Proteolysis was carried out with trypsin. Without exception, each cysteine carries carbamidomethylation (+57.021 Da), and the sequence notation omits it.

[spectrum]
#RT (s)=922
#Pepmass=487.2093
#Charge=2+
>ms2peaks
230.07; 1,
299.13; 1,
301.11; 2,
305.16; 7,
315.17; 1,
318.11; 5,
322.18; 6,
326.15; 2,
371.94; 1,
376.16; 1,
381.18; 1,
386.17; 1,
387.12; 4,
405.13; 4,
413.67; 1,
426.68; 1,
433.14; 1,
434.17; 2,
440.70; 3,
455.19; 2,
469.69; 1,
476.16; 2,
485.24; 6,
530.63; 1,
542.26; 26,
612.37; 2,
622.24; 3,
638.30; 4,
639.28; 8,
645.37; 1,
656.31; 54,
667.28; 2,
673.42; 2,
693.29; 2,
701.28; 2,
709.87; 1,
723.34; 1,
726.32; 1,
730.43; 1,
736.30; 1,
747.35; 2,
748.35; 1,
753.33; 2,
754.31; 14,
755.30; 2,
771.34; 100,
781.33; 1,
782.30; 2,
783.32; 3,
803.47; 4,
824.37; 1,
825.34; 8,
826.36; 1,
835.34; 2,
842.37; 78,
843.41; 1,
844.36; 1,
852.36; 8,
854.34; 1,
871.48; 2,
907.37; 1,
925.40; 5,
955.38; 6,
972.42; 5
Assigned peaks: y2-NH3 (305.16); b3 (318.11); y2 (322.18); y6++ (386.17); y3 (485.24); y4 (542.26); y5-NH3 (639.28); y5 (656.31); y6-H2O (753.33); y6-NH3 (754.31); y6 (771.34); y7-H2O (824.37); y7-NH3 (825.34); y7 (842.37)
ID: MADNGYFR
Est. probability: 99%
PTMs: none
Precursor mass error: -8.5 ppm
Share of listed intensity explained: 75%
Backbone bonds with an ion: 6 of 7
Termini: one end was not made by the enzyme
Stretches of unproven order: F7-R8